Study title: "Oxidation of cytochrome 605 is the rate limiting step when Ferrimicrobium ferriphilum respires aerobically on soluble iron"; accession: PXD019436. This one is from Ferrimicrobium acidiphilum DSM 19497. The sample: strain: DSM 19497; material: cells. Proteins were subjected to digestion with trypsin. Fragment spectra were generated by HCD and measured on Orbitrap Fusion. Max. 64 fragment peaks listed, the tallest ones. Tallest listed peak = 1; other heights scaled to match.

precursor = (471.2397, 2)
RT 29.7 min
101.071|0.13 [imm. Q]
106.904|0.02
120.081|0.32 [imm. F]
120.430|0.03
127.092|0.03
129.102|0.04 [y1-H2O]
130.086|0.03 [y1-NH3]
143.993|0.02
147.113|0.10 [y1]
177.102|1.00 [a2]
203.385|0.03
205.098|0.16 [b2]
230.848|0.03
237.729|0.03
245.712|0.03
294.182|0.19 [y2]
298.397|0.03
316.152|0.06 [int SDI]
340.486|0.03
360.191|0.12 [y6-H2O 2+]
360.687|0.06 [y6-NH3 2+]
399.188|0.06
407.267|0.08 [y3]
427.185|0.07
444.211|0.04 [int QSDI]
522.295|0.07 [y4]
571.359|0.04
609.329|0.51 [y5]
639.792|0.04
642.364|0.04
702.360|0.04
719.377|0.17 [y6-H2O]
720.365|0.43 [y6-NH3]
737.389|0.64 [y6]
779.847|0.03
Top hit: GFQSDIFK
Confidence in the match: confident, 99%
Competing matches: nothing close
Modified residues: none | Formula: C44H64N10O13 | Precursor mass error: -0.6 ppm | Bonds covered: 6 of 7 | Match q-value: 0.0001 | Species: Ferrimicrobium acidiphilum | Residues the ladder does not order: G1-F2